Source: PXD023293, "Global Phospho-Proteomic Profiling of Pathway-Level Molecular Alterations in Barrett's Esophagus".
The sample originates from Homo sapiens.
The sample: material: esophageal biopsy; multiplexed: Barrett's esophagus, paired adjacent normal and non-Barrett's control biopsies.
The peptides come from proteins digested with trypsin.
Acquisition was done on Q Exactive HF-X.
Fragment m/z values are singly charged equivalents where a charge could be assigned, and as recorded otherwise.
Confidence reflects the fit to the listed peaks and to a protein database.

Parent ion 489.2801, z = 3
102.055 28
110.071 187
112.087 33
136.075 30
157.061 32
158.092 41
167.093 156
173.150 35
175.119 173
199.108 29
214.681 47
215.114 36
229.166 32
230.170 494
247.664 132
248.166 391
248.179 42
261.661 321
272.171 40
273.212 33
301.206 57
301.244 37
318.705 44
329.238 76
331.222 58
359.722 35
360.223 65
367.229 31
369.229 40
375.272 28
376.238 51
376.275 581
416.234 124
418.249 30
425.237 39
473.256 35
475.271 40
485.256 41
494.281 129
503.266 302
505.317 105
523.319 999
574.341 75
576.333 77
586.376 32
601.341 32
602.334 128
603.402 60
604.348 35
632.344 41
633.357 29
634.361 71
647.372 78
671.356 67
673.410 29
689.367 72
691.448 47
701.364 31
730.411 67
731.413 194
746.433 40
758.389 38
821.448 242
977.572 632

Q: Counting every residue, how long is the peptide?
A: The peptide has 10 residues.

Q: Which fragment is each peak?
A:
- y1 +K[+229.1629], 376.275
- y3 +NI, 603.402
- b1 +[+229.1629]-A, 301.206
- b2 +D, 416.234
- b3 +S, 503.266
- b4 +V, 602.334
- b5 +S, 689.367
- y3-NH3, 586.376
- y4-NH3, 673.410
- b3-H2O, 485.256
- b5-H2O, 671.356
- b6-H2O, 758.389
- a1, 273.212
- a3, 475.271
- a4, 574.341
- intact tag, 230.170

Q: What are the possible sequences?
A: [+229.1629]-ADSVSSSNIK[+229.1629]
Est. probability: 99%

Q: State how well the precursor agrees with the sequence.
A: The deviation from the calculated m/z of 489.2803 is -0.3 ppm.

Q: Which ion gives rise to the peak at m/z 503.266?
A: Identity of m/z 503.266: b3 - the first 3 residues (ADS), charge 1+.

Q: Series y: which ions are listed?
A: y1 and y3.